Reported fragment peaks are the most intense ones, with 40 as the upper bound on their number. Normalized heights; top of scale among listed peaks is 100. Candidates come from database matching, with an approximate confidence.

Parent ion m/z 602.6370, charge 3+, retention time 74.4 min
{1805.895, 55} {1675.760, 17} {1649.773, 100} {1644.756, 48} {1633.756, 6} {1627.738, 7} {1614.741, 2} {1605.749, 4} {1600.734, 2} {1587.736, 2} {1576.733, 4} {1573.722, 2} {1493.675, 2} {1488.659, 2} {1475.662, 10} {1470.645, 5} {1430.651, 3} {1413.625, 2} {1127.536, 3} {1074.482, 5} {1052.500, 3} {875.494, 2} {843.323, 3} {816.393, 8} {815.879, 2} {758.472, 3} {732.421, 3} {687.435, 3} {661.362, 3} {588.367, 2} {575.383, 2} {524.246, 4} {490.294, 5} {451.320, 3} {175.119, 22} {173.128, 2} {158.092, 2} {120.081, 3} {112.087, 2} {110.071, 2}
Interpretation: [TMTpro]-AGGIETIANEFSDR, carrying a sodium ion in place of a proton (+21.982 Da) at an undetermined site 0.40 / none of these 0.60
Measured neutral mass: 1804.889 Da
Explained peaks:
- 112.087: immonium R-17
- 120.081: immonium F
- 158.092: y1-17
- 175.119: y1
- 490.294: b3
- 524.246: y4
- 1052.500: y9
- 1413.625: y13-17
- 1430.651: y13
- 1805.895: p

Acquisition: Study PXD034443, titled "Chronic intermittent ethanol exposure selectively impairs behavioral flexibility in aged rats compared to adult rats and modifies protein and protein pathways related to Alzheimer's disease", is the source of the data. The sample was prepared from Rattus norvegicus. Conditions of this sample: material: hippocampus; time: young adult (8 weeks old at start); tmt mix: ethanol gavage and water gavage rats; fraction: 17. Enzyme: trypsin. What were the spectra measured on? Q Exactive HF.